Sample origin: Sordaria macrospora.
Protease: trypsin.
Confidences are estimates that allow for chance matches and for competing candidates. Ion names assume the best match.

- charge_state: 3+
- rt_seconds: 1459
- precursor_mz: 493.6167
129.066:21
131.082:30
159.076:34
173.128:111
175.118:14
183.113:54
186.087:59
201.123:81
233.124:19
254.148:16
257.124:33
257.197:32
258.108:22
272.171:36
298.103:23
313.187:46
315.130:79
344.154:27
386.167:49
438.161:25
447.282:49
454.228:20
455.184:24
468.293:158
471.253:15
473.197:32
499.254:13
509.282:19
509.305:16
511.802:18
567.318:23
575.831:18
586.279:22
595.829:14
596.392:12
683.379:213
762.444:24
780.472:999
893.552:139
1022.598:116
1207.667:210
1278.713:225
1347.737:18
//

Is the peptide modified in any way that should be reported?
No.

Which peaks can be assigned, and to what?
175.118 → y1
272.171 → y2
468.293 → y4
596.392 → y5
780.472 → y7
893.552 → y8
447.282 → y8^2
1022.598 → y9
511.802 → y9^2
575.831 → y10^2
1278.713 → y12
683.379 → y13^2
201.123 → b2
586.279 → b6
1207.667 → b12
567.318 → y10-17^2
1347.737 → y13-18
183.113 → b2-18
254.148 → b3-18
595.829 → b12-17^2
173.128 → a2
129.066 → internal AG
131.082 → internal SA-28
159.076 → internal SA
186.087 → internal GQ
257.124 → internal AGQ
258.108 → internal QE
313.187 → internal PSK
315.130 → internal GQE
344.154 → internal SAGQ
386.167 → internal AGQE
509.305 → internal PSKPV

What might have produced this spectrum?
{"ISAGQELPSKPVPR": "confident"}

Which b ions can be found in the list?
b2, b6 and b12.

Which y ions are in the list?
y1, y2, y4, y5, y7, y8, y9, y10, y12 and y13.